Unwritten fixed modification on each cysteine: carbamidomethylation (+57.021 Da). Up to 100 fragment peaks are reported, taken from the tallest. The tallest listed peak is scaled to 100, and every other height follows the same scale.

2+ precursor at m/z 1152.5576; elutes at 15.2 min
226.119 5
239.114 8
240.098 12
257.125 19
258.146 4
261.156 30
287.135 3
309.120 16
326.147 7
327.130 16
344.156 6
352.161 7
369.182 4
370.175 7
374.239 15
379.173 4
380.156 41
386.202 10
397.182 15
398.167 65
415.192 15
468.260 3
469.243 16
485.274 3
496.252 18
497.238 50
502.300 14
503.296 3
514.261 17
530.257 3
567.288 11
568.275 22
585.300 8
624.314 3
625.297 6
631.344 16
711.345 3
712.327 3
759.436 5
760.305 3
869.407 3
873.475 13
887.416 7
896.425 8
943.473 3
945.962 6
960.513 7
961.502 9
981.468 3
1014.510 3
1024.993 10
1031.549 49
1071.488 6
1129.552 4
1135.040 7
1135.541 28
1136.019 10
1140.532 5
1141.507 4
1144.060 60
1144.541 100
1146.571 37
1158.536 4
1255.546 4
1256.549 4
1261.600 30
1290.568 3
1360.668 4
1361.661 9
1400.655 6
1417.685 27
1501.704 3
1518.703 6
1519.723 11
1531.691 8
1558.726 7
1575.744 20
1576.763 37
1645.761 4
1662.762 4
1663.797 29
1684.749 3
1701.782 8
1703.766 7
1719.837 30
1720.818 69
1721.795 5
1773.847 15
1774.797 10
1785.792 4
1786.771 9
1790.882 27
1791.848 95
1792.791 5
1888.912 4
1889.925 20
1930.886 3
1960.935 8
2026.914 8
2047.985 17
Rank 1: QQSAVAGSGTGVDDASNKEQINK (almost certain, 99%)
Chemical formula: C92H154N30O39
Intensity explained: 59%
Cleavages seen: 19 of 22
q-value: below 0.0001
Protein match: Uncharacterized protein (SMACR_00703, A0A8S8ZWT8)
Organism: Sordaria macrospora
Residues whose order the peaks leave open: G9-T10, N22-K23
Ions assigned: {"398.167": "b(4)-NH3", "1144.060": "prec-NH3 2+", "497.238": "b(5)-NH3", "1031.549": "y(9)", "1146.571": "y(10)", "1261.600": "y(11)", "261.156": "y(2)", "1719.837": "y(17)", "1790.882": "y(18)", "1417.685": "y(13)", "568.275": "b(6)-NH3", "1889.925": "y(19)", "1575.744": "y(15)", "257.125": "b(2)", "496.252": "b(5)-H2O", "2047.985": "y(21)", "514.261": "b(5)", "631.344": "y(5)", "327.130": "b(3)-NH3", "415.192": "b(4)", "374.239": "y(3)", "1773.847": "y(18)-NH3", "397.182": "b(4)-H2O", "502.300": "y(4)", "873.475": "y(7)", "240.098": "b(2)-NH3", "567.288": "b(6)-H2O", "386.202": "internal-KEQ", "585.300": "b(6)", "1960.935": "y(20)", "2026.914": "b(21)-NH3", "239.114": "b(2)-H2O", "1701.782": "y(17)-H2O", "1558.726": "y(15)-NH3", "960.513": "y(8)", "887.416": "b(10)", "326.147": "b(3)-H2O", "1400.655": "y(13)-NH3", "344.156": "b(3)", "625.297": "b(7)-NH3", "759.436": "y(6)", "1140.532": "b(13)-H2O", "1158.536": "b(13)", "1256.549": "b(14)-NH3", "1785.792": "b(19)-NH3", "1662.762": "y(16)", "1141.507": "b(13)-NH3", "258.146": "internal-KE", "1255.546": "b(14)-H2O", "1645.761": "y(16)-NH3", "1129.552": "y(10)-NH3", "1360.668": "y(12)", "485.274": "y(4)-NH3", "1930.886": "b(20)", "869.407": "b(10)-H2O", "624.314": "b(7)-H2O", "711.345": "b(8)-H2O", "943.473": "y(8)-NH3", "1014.510": "y(9)-NH3", "287.135": "internal-QSA", "1501.704": "y(14)-NH3", "712.327": "b(8)-NH3"}

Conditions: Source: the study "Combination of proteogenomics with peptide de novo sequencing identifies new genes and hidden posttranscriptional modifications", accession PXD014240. This one is from Sordaria macrospora. The protease used was trypsin.